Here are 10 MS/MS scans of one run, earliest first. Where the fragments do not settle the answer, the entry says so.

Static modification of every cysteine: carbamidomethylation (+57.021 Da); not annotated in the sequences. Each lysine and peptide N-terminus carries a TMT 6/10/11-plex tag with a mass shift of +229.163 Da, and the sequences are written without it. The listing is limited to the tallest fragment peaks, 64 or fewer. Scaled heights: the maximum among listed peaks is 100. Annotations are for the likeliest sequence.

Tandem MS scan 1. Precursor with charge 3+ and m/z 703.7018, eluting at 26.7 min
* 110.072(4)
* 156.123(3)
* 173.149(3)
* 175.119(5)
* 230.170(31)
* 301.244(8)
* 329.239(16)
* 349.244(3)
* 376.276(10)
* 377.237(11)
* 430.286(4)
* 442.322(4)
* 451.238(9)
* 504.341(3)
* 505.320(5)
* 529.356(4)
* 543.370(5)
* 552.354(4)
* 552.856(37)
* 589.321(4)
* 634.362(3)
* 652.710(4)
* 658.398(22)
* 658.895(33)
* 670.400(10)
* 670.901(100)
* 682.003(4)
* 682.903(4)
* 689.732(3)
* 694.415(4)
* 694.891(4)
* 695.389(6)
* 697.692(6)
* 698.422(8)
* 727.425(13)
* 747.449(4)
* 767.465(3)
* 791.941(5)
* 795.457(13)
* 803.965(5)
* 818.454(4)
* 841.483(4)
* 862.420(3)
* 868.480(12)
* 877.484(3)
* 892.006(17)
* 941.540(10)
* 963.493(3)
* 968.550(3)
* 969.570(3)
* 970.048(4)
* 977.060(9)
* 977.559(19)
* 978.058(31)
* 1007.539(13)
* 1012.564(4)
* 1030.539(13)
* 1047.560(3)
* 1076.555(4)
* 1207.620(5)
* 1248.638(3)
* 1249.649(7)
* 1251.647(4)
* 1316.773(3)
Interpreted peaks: y1 (175.119), tag ion (230.170), b5^2+ (451.238), y6-H2O (695.389), prec-NH3^3+ (697.692), y8 (963.493), y10 (1207.620)
Match: RRDEDMLYSPELAQR as its M+1 isotope (0.45)

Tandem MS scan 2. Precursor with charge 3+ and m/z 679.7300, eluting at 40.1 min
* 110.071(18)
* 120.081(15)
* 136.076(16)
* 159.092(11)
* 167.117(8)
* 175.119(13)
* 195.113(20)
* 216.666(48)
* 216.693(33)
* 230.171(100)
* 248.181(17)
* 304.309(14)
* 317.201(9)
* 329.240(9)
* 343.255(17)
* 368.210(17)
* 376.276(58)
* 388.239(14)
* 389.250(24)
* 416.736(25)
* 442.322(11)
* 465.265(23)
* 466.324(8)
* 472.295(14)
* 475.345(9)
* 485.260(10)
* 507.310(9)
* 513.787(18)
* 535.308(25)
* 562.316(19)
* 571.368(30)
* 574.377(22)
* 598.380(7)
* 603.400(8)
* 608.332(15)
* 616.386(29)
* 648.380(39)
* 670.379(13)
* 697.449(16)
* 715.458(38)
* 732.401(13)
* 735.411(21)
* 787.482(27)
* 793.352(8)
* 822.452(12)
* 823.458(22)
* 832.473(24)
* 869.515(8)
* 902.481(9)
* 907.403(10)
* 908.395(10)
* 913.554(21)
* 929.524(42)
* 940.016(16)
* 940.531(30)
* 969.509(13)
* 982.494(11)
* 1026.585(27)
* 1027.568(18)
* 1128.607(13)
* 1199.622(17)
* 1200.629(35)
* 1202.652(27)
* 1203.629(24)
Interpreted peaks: y1 (175.119), tag ion (230.171), b1 (329.240), y7^2+ (368.210), y8^2+ (416.736), b2 (442.322), y9^2+ (465.265), y10^2+ (513.787), y11^2+ (562.316), b4-H2O (598.380), b4 (616.386), b5-H2O (697.449), b5 (715.458), y7 (735.411), y8 (832.473), b7 (913.554), y9 (929.524), y10 (1026.585)
Match: VISSVPTPPPPPPPATPR as its M+1 isotope (0.99)
Molecular formula: C92[13C]4H155N22[15N]O25; Explained intensity: 35%; Bonds covered: 10 of 17; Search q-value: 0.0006; Species: Rattus norvegicus

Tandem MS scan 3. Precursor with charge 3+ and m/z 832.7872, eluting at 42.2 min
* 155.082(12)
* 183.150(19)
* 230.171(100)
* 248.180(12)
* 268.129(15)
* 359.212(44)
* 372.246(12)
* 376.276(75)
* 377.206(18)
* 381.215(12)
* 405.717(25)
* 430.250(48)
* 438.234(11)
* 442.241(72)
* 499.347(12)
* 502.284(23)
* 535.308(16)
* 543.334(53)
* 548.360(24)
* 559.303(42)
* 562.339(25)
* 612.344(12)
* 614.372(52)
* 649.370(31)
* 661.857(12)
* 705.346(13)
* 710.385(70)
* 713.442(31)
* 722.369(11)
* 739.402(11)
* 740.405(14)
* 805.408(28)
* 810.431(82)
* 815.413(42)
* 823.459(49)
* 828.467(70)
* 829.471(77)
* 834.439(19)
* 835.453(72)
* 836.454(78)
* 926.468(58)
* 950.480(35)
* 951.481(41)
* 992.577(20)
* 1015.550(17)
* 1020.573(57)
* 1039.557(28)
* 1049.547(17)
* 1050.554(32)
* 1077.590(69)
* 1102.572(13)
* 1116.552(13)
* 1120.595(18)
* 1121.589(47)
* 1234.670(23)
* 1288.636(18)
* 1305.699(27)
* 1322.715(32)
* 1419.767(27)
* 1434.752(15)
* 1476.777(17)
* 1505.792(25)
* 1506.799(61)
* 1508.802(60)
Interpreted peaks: tag ion (230.171), internal GPP[Oxidation] (268.129), internal IGPP[Oxidation] (381.215), y4 (442.241), b3 (502.284), b4 (559.303), y6 (612.344), y13^2+ (661.857), y14^2+ (710.385), y7 (740.405), b7 (810.431), y17-NH3^2+ (835.453), y9 (926.468), a9 (992.577), b9 (1020.573), y10 (1039.557), b10 (1077.590), y13-NH3 (1305.699), y13 (1322.715), y14 (1419.767), y15 (1476.777)
Match: GSQGPPGPIGPP[Oxidation]GLIGEQGIP[Oxidation]GPR (0.35)

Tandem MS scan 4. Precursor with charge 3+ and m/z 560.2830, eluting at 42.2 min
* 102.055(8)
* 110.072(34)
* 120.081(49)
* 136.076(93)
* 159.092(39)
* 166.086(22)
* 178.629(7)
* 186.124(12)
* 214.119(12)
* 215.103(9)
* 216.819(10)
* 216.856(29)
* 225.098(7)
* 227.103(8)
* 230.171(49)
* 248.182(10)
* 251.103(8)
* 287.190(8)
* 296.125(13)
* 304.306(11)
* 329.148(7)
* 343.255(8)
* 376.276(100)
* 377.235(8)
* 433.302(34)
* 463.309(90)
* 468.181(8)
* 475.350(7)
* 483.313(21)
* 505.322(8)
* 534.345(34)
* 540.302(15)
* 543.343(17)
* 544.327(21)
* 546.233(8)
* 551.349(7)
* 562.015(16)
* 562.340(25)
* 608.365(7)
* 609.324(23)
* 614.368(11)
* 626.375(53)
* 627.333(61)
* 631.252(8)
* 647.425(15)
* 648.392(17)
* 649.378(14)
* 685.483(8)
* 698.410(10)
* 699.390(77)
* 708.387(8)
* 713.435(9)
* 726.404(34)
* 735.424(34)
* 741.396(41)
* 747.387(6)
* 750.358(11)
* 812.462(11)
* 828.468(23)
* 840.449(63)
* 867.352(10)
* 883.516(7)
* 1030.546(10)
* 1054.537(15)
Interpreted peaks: Imm-H (110.072), Imm-F (120.081), Imm-Y (136.076), y1 (166.086), tag ion (230.171), b1 (287.190), b3 (483.313), y5 (546.233), b5 (699.390), b6 (812.462), y8 (867.352), b7 (883.516)
Match: GPVTDLAYSHDGAF (0.50)

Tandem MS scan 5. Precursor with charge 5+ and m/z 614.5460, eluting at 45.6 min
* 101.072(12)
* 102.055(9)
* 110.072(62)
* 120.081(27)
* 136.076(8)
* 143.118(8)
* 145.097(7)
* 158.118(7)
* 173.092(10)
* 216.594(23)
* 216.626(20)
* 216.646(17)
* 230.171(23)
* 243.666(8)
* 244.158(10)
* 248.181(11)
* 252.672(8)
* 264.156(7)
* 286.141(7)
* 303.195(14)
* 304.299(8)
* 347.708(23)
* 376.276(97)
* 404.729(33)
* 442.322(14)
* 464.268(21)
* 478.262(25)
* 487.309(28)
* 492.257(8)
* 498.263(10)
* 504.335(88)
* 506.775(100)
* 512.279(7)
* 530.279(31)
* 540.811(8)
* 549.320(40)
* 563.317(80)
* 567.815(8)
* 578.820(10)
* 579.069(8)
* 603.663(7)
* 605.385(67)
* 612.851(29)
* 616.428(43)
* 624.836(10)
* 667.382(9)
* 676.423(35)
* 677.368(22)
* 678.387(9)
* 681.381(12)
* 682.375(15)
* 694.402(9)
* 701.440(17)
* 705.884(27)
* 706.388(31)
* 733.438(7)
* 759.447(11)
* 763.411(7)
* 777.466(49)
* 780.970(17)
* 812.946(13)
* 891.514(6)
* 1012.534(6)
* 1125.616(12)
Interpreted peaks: Imm-Q (101.072), Imm-E (102.055), Imm-H (110.072), Imm-F (120.081), tag ion (230.171), y2-NH3^2+ (244.158), y2^2+ (252.672), internal VEG (286.141), y3^2+ (303.195), y1 (376.276), b2 (442.322), y2-NH3 (487.309), y2 (504.335), y3 (605.385), y4 (676.423), y17^3+ (681.381), y5-H2O (759.447), y5 (777.466)
Match: VIHEN[Deamidated]FGIVEGLMTTVHAITATQK (0.35) or VIHENFGIVEGLMTTVHAITATQK as its M+1 isotope (0.35)

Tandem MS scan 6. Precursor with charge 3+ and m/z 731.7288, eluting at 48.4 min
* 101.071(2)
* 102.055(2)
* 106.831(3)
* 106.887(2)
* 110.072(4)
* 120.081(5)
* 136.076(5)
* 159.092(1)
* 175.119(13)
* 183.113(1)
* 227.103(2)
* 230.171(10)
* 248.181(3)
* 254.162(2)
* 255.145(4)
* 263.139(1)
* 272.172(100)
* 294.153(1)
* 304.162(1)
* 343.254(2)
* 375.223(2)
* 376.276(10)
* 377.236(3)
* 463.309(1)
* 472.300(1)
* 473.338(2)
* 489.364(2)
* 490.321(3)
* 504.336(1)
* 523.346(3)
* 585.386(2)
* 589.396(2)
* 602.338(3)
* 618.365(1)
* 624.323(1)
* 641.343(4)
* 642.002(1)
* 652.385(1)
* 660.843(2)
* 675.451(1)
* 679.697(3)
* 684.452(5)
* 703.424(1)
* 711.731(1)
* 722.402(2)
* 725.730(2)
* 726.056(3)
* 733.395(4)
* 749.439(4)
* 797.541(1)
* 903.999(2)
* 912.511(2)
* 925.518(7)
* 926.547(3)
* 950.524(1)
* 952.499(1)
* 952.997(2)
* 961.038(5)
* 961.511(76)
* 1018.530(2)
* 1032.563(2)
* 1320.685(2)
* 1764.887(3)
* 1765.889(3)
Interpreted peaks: Imm-E (102.055), Imm-F (120.081), Imm-Y (136.076), y1 (175.119), tag ion (230.171), y2-H2O (254.162), y2-NH3 (255.145), internal VY (263.139), y2 (272.172), b1 (377.236), b2 (490.321), b3 (589.396), internal EKD (602.338), prec-H2O^3+ (725.730), prec-NH3^3+ (726.056), b11^2+ (903.999), b12-H2O^2+ (952.499), b12-NH3^2+ (952.997), b12^2+ (961.511), b9 (1320.685)
Match: FLVYVANFDEKDPR plus a sodium ion in place of a proton (+21.982 Da), site not determined (0.90)
Species: Rattus norvegicus

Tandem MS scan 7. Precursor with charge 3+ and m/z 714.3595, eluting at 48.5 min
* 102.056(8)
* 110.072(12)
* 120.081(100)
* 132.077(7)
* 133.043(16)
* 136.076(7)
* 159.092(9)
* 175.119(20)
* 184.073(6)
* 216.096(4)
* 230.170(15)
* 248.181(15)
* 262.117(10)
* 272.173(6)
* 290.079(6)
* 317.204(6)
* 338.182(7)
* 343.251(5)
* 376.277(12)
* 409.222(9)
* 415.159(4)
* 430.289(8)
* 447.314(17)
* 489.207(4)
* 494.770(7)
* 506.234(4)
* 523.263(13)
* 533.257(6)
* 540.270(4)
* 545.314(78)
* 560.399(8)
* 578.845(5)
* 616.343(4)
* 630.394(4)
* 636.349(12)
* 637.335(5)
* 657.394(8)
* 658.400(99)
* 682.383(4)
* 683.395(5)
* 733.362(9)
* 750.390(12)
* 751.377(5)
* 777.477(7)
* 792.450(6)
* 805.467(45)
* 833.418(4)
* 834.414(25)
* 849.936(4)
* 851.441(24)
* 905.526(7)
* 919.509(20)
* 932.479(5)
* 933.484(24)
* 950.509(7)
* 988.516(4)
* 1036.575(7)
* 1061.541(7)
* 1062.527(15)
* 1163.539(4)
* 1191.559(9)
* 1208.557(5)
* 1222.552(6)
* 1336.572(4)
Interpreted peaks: no assignments
Match: no confident match

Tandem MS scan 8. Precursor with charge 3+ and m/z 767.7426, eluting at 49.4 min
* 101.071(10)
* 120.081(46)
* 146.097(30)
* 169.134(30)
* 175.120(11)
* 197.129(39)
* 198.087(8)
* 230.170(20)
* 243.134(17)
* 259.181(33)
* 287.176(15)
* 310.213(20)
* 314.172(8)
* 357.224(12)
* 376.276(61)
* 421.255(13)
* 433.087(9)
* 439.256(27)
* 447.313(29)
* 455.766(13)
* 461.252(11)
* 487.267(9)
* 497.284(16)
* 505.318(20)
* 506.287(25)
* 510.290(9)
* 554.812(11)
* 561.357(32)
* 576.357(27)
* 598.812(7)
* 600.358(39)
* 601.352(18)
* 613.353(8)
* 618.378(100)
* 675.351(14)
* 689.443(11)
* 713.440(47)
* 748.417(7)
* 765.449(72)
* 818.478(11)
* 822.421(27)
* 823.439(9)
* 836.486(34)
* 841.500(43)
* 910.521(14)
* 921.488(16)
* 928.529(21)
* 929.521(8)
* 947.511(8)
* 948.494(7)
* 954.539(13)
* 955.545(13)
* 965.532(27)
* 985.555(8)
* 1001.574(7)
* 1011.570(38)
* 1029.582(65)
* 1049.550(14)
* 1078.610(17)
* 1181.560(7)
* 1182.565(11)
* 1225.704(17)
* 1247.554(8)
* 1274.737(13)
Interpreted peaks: Imm-Q (101.071), Imm-F (120.081), tag ion (230.170), y1 (376.276), y2 (505.318), y3 (576.357), b5 (675.351), y4 (689.443), y5 (818.478), b6 (822.421), b7 (921.488), y6-H2O (929.521), b8 (1049.550)
Match: STGEAFVQFASQ[Deamidated]EIAEK (0.50) or STGEAFVQFASQEIAEK as its M+1 isotope (0.45)

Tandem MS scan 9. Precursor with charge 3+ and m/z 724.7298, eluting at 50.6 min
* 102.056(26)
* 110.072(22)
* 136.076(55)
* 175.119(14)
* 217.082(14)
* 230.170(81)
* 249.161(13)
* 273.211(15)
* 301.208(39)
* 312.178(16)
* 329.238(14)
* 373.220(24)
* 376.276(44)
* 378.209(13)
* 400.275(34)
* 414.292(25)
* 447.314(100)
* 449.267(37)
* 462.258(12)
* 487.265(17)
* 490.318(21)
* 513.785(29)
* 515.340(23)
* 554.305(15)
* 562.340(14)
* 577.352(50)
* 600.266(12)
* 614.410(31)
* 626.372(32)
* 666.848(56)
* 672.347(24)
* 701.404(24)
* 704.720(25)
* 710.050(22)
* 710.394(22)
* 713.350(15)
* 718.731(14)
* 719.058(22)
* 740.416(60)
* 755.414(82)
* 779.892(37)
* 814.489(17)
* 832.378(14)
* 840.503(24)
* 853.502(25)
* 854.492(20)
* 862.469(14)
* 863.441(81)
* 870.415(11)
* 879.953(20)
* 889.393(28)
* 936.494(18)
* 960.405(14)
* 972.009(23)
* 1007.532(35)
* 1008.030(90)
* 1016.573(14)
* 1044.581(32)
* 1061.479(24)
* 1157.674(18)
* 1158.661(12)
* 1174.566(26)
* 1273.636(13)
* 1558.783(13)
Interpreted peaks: no assignments
Match: unknown

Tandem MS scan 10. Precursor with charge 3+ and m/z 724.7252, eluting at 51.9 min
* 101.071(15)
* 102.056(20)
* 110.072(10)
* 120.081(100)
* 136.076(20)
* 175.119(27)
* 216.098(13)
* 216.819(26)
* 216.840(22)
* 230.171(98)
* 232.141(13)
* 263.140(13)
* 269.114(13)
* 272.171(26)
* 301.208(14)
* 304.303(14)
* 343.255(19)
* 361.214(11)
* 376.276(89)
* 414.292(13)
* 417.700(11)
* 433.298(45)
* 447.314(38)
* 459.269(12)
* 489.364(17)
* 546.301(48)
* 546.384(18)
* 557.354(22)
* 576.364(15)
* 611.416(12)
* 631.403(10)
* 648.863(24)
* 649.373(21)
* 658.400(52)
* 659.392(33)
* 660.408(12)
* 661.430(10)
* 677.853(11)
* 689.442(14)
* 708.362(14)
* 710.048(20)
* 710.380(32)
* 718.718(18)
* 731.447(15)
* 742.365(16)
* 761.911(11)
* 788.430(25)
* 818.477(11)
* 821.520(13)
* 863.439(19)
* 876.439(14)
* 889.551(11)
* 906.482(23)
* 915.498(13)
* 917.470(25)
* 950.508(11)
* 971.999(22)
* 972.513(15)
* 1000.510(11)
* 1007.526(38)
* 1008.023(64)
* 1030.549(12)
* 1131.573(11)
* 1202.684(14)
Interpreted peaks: Imm-E (102.056), tag ion (230.171), b1 (361.214), y1 (376.276), y2 (447.314), y3 (576.364), y9^2+ (648.863), y4 (689.442), prec-H2O^3+ (718.718), y11^2+ (761.911), y5 (818.477), b6 (876.439), y14^2+ (906.482)
Match: MTSTPETLLEEIEAK with a sodium ion in place of a proton (+21.982 Da); the site is not settled (0.90)
Species: Rattus norvegicus

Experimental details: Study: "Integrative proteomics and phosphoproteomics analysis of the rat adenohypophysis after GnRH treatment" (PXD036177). Sample from Rattus norvegicus. The sample: material: adenohypophysis; multiplexed conditions: negative control and GnRH (gonadorelin) treated. The digesting enzyme was trypsin. Fragmentation was carried out by HCD, with Q Exactive HF as the instrument.